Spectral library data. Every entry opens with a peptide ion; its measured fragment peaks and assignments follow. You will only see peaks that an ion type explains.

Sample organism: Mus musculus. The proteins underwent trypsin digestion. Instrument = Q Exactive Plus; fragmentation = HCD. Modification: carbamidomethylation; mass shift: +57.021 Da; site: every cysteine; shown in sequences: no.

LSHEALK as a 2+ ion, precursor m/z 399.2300
mz = 60.045; RelativeIntensity = 74; annotation = Imm-S,
mz = 84.045; RelativeIntensity = 189; annotation = Imm-E-18,
mz = 84.081; RelativeIntensity = 297; annotation = Imm-K-17,
mz = 86.097; RelativeIntensity = 1000; annotation = Imm-L/I,
mz = 102.055; RelativeIntensity = 51; annotation = Imm-E,
mz = 110.072; RelativeIntensity = 177; annotation = Imm-H,
mz = 129.103; RelativeIntensity = 341; annotation = y1-18,
mz = 130.086; RelativeIntensity = 177; annotation = y1-17,
mz = 147.113; RelativeIntensity = 195; annotation = y1,
mz = 173.129; RelativeIntensity = 90; annotation = a2,
mz = 183.114; RelativeIntensity = 52; annotation = b2-18,
mz = 201.123; RelativeIntensity = 35; annotation = b2,
mz = 260.196; RelativeIntensity = 19; annotation = y2,
mz = 299.172; RelativeIntensity = 65; annotation = y5^2,
mz = 320.134; RelativeIntensity = 18; annotation = internal HEA-18,
mz = 331.234; RelativeIntensity = 30; annotation = y3,
mz = 338.145; RelativeIntensity = 45; annotation = internal HEA,
mz = 342.688; RelativeIntensity = 85; annotation = y6^2,
mz = 354.142; RelativeIntensity = 17; annotation = internal SHE,
mz = 425.176; RelativeIntensity = 78; annotation = internal SHEA,
mz = 451.229; RelativeIntensity = 15; annotation = internal HEAL,
mz = 460.278; RelativeIntensity = 65; annotation = y4,
mz = 467.226; RelativeIntensity = 15; annotation = b4,
mz = 520.255; RelativeIntensity = 171; annotation = b5-18,
mz = 538.262; RelativeIntensity = 68; annotation = b5,
mz = 597.337; RelativeIntensity = 50; annotation = y5
Est. probability: 0.99

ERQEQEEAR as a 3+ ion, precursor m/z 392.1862
mz = 84.045; RelativeIntensity = 1000; annotation = Imm-E-18,
mz = 101.072; RelativeIntensity = 173; annotation = Imm-Q,
mz = 102.055; RelativeIntensity = 379; annotation = a1,
mz = 112.088; RelativeIntensity = 49; annotation = Imm-R-17,
mz = 158.093; RelativeIntensity = 63; annotation = y1-17,
mz = 175.119; RelativeIntensity = 423; annotation = y1,
mz = 179.098; RelativeIntensity = 27; annotation = y3-18^2,
mz = 229.131; RelativeIntensity = 63; annotation = y2-17,
mz = 246.156; RelativeIntensity = 531; annotation = y2,
mz = 268.140; RelativeIntensity = 233; annotation = b2-18,
mz = 286.150; RelativeIntensity = 53; annotation = b2,
mz = 357.188; RelativeIntensity = 120; annotation = y3-18,
mz = 375.199; RelativeIntensity = 314; annotation = y3,
mz = 396.197; RelativeIntensity = 207; annotation = b3-18,
mz = 414.208; RelativeIntensity = 59; annotation = b3,
mz = 486.234; RelativeIntensity = 69; annotation = y4-18,
mz = 504.243; RelativeIntensity = 354; annotation = y4,
mz = 525.242; RelativeIntensity = 129; annotation = b4-18,
mz = 542.265; RelativeIntensity = 36; annotation = internal RQEQ,
mz = 543.254; RelativeIntensity = 124; annotation = b4,
mz = 615.271; RelativeIntensity = 145; annotation = y5-17
Est. probability: 0.99